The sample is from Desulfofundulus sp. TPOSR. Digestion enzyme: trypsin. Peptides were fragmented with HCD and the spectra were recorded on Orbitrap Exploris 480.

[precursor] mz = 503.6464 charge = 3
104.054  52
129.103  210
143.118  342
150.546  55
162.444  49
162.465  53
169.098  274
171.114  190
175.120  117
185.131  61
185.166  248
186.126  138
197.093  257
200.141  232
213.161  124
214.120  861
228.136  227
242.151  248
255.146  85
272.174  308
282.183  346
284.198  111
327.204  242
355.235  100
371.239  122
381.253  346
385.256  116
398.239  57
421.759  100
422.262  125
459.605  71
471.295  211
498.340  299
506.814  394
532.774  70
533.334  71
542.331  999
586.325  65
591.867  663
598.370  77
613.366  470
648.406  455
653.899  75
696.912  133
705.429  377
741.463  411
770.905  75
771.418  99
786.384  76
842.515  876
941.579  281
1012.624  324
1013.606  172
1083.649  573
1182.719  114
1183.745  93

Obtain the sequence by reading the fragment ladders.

The neutral mass of the precursor (m/z 503.6464, 3+) is 1507.917 Da.

y ladder, starting at 19.018 for water plus a proton, read from the C-terminus:
y1 175.120: +156.102 = R
y2 272.174: +97.054 = P
y3 385.256: +113.082 = L/I
y4 498.340: +113.084 = L/I
y5 613.366: +115.026 = D
y6 741.463: +128.097 = K
y7 842.515: +101.052 = T
y8 941.579: +99.064 = V
y9 1012.624: +71.045 = A
y10 1083.649: +71.025 = A
y11 1182.719: +99.070 = V
MH+ minus the last y ion: 326.21 = an open gap

Starting from a proton (1.007), the b series reads from the N-terminus:
b2 214.120: +213.113 = a gap, perhaps G + R, or N + V
b3 327.204: +113.084 = L/I

So far the sequence reads <213.113>LVAAVTKDLLPR, with masses in place of the unread parts. Any L could be I.

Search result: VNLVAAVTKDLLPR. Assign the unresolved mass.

213.113: VN, 213.111 by calculation
The peptide's calculated mass is 1507.909 Da.

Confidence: high
Annotation: {"y1": 175.120, "y2": 272.174, "y3": 385.256, "y4": 498.340, "y5": 613.366, "y6": 741.463, "y6^2": 371.239, "y7": 842.515, "y7^2": 421.759, "y8": 941.579, "y8^2": 471.295, "y9": 1012.624, "y9^2": 506.814, "y10": 1083.649, "y10^2": 542.331, "y11": 1182.719, "y11^2": 591.867, "y12^2": 648.406, "y13^2": 705.429, "b2": 214.120, "b3": 327.204, "y2-NH3": 255.146, "y10-H2O^2": 533.334, "y13-NH3^2": 696.912, "b2-NH3": 197.093, "a2": 186.126, "internal VA-CO": 143.118, "internal VA": 171.114, "internal LV-CO": 185.166, "internal NL-CO": 200.141, "internal LV": 213.161, "internal NL": 228.136, "internal VAA": 242.151, "internal LVA": 284.198, "internal LVAA": 355.235, "internal NLVA": 398.239}